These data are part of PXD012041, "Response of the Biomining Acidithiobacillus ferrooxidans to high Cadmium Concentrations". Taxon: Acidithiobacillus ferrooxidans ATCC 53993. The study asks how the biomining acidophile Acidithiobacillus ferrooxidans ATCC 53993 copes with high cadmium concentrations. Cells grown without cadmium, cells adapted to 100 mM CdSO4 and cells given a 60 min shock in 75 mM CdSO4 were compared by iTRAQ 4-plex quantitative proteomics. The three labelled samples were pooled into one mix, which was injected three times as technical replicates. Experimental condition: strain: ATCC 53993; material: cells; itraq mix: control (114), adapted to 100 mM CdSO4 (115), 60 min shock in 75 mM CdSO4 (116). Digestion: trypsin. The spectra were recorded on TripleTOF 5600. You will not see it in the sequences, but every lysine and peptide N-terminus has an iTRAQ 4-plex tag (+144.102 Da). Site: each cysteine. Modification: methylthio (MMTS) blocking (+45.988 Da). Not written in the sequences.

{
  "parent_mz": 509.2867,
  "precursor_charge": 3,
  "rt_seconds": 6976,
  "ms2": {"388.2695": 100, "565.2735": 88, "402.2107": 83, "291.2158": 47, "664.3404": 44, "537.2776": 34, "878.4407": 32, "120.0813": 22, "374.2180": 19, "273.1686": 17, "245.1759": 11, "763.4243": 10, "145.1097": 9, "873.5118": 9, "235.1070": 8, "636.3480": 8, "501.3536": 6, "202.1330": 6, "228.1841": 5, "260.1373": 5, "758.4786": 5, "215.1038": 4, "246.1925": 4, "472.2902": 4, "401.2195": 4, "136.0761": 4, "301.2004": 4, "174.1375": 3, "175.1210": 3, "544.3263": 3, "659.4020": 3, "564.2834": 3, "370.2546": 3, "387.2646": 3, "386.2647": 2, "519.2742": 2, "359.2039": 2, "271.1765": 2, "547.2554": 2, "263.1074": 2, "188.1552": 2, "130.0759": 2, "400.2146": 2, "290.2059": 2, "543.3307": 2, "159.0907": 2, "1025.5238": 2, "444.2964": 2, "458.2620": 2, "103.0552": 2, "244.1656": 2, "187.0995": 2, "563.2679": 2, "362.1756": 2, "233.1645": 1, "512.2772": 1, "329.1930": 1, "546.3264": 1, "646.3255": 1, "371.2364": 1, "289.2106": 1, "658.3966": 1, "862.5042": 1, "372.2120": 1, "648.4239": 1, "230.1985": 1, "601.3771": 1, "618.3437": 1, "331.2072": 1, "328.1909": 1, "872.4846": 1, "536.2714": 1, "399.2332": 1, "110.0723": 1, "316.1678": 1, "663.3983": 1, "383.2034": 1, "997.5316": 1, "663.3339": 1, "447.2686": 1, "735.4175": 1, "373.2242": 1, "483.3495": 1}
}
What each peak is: 291.2158 -> y1 +K | 388.2695 -> y2 +P | 501.3536 -> y3 +L | 648.4239 -> y4 +F | 862.5042 -> y6 +VD | 202.1330 -> b1 +G | 273.1686 -> b2 +A | 402.2107 -> b3 +E | 565.2735 -> b4 +Y | 664.3404 -> b5 +V | 763.4243 -> b6 +V | 878.4407 -> b7 +D | 1025.5238 -> b8 +F | 371.2364 -> y2-NH3 | 373.2242 -> y5-H2O^2 | 472.2902 -> y7-H2O^2 | 618.3437 -> y9-H2O^2 | 547.2554 -> b4-H2O | 646.3255 -> b5-H2O | 174.1375 -> a1 | 245.1759 -> a2 | 374.2180 -> a3 | 537.2776 -> a4 | 636.3480 -> a5 | 735.4175 -> a6 | 215.1038 -> internal VD | 120.0813 -> imm F | 136.0761 -> imm Y | 145.1097 -> intact tag
Best candidate: GAEYVVDFLPK [high, 99%]
Chemical formula: C67[13C]6H112N14[15N]2O19; Calculated monoisotopic mass: 1524.8432 Da; Precursor mass error: -3.2 ppm; Matched intensity: 82%; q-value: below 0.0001; Measured neutral mass: 1524.838 Da; Residues whose order the peaks leave open: none